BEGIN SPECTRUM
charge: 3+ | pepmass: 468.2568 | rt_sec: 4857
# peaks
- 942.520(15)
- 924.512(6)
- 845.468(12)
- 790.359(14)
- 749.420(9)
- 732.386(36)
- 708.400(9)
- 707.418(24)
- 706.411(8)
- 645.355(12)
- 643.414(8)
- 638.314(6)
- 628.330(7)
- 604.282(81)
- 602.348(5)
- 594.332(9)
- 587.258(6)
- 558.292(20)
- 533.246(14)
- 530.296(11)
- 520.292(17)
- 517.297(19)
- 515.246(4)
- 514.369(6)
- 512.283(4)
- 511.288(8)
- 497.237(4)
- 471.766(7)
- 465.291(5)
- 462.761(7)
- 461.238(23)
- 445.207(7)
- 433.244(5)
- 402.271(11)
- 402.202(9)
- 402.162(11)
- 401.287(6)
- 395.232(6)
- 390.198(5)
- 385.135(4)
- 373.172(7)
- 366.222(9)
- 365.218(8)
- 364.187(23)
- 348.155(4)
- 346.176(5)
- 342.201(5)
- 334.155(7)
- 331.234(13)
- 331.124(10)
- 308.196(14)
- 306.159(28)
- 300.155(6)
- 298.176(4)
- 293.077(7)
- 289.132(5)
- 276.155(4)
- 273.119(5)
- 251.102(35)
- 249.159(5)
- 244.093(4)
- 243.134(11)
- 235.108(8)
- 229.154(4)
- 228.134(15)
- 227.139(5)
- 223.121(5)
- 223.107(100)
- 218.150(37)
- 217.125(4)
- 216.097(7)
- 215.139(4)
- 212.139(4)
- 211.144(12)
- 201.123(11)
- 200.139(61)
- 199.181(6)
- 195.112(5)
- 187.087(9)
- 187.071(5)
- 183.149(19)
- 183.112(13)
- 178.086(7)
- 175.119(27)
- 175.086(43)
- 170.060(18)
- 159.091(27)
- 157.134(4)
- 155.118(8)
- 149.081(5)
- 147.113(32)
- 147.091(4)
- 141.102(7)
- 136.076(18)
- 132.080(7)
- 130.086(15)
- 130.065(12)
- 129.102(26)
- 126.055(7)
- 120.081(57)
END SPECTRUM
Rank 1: SYLPPLSQDALAK, probability 99%
Mass error: -1.3 ppm
Share of listed intensity explained: 47%
Bonds covered: 11 of 12
Measured neutral mass: 1401.749 Da
Stretches of unproven order: S1-Y2
Fragment assignments:
ion	m/z
a2	223.107
y2-H2O	200.139
y2	218.150
y7	732.386
b2	251.102
y1	147.113
y1-H2O	129.102
b4	461.238
b3	364.187
b5	558.292
y5	517.297
imm Y	136.076
y10 2+	520.292
y1-NH3	130.086
y9	942.520
internal-LPP	308.196
y3	331.234
y6	645.355
y8	845.468
y2-NH3	201.123
a5	530.296
internal-SQDA	402.162
y4	402.271
internal-SQD	331.124
y10-H2O 2+	511.288
y6-NH3	628.330
y9 2+	471.766
y9-H2O 2+	462.761
y9-H2O	924.512
internal-PPLSQD	638.314
internal-DAL	300.155
b3-H2O	346.176
a4	433.244
internal-PLS	298.176

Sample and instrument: The analysed material came from Marchantia polymorpha. Protease used: trypsin. Setup: Orbitrap Exploris 480, HCD.